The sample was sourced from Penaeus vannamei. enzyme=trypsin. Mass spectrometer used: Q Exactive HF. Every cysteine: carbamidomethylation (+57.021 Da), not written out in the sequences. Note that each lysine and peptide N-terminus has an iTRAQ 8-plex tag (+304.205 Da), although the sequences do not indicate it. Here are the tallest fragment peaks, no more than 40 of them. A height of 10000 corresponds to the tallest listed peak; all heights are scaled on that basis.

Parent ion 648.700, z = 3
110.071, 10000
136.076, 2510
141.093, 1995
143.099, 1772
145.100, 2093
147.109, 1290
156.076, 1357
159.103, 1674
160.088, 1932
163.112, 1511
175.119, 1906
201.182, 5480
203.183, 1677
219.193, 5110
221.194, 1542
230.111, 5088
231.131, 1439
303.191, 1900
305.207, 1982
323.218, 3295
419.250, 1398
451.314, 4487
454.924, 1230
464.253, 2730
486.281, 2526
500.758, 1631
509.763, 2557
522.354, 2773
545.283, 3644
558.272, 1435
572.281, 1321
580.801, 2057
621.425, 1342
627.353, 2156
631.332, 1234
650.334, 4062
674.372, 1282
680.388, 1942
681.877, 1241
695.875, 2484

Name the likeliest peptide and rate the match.
FLDHSNAAYVAK
Confidence in the match: 99%

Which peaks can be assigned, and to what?
110.071 [imm. H] | 451.314 [y1] | 545.283 [b7^2] | 522.354 [y2] | 509.763 [b6^2] | 136.076 [imm. Y] | 580.801 [b8^2] | 680.388 [b3] | 500.758 [b6-H2O^2] | 621.425 [y3]